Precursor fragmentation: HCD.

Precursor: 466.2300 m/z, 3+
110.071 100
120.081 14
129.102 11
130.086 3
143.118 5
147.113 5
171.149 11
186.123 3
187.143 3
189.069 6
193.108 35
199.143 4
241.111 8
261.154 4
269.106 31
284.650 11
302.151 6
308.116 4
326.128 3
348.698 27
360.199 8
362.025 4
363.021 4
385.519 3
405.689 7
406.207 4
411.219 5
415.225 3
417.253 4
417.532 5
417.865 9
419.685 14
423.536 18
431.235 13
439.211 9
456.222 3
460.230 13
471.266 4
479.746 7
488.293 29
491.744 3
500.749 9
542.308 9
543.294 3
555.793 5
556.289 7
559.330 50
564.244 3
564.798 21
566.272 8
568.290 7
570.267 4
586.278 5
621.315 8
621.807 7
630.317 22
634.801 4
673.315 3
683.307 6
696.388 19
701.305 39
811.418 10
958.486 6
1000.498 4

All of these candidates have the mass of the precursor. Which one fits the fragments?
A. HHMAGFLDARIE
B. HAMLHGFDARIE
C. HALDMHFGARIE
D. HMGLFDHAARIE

HMGLFDHAARIE, choice D. In terms of matched b and y ions, the counts are 2 for A, 2 for B, 3 for C and 16 for D.

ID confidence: almost certain
Annotated peaks: 110.071 is imm H, 559.330 is y(5), 701.305 is b(6), 269.106 is b(2), 488.293 is y(4), 348.698 is y(6)^2+, 630.317 is y(11)^2+, 564.798 is y(10)^2+, 696.388 is y(6), 419.685 is b(7)^2+, 120.081 is imm F, 460.230 is p-18^3+, 811.418 is y(7), 439.211 is b(4), 621.315 is y(11)-18^2+, 241.111 is a(2), 479.746 is y(8)^2+, 621.807 is y(11)-17^2+, 556.289 is y(10)-17^2+, 683.307 is b(6)-18, 189.069 is int(MG), 958.486 is y(8), 586.278 is b(5), 555.793 is y(10)-18^2+, 411.219 is a(4), 417.253 is y(3), 308.116 is b(3)-18, 471.266 is y(4)-17, 406.207 is y(7)^2+, 673.315 is a(6), 326.128 is b(3)